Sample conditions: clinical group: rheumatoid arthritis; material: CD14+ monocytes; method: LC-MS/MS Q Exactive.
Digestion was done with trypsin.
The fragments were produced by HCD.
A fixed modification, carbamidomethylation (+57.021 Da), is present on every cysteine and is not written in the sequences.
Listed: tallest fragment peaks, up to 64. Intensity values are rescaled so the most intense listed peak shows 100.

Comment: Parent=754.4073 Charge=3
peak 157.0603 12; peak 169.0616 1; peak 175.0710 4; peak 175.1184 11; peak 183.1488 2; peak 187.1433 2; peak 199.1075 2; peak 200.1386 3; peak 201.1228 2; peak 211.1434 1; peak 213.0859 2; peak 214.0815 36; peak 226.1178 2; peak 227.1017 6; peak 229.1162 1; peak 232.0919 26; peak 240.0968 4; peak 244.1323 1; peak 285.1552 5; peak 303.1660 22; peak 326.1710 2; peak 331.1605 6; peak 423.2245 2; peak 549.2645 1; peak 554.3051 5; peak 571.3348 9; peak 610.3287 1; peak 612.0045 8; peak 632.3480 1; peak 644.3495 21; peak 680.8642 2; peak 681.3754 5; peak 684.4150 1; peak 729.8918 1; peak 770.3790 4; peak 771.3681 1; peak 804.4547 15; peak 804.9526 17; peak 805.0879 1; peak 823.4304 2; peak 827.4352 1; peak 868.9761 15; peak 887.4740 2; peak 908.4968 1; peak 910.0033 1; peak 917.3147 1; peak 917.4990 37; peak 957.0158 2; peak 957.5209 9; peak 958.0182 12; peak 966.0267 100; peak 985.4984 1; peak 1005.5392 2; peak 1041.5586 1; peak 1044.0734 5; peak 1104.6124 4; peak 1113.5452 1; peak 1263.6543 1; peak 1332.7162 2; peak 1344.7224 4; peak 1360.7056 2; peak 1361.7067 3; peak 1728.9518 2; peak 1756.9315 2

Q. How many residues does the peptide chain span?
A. 20 residues long.

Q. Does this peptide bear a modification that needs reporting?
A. No reportable modification.

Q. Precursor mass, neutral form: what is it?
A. First m/z − 1.00728, then × 3: 2260.200 Da.

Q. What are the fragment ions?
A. {"y1 +R": 175.1184, "y4 +PWI": 571.3348, "y5 +L": 684.4150, "y8 +SSF": 1005.5392, "y9 +V": 1104.6124, "y13++": 804.4547, "y14++ +E": 868.9761, "y15++ +P": 917.4990, "y16++ +P": 966.0267, "y18++ +GV": 1044.0734, "b2 +SS": 175.0710, "b3 +G": 232.0919, "b4 +V": 331.1605, "y4-NH3": 554.3051, "y15-H2O++": 908.4968, "y16-H2O++": 957.0158, "y16-NH3++": 957.5209, "b2-H2O": 157.0603, "b3-H2O": 214.0815, "a4": 303.1660, "internal LP-CO": 183.1488, "internal PE-CO": 199.1075, "internal EV-CO": 201.1228, "internal LP": 211.1434, "internal PE": 227.1017, "internal EV": 229.1162, "internal PEV": 326.1710, "internal VPPE": 423.2245, "y13++ M+1": 804.9526, "y16-NH3++ M+1": 958.0182}

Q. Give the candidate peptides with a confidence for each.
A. SSGVPPEVFTRVSSFLPWIR
Confidence: 99%

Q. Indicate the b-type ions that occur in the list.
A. b2, b3 and b4.

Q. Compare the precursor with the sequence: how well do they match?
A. The calculated m/z equals 754.4074; accordingly, the error equals -0.2 ppm.

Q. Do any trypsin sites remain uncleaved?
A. Cleavage did not occur after R11; the total is 1.

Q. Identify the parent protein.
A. Cathepsin G (CTSG, P08311), residues 220 to 239.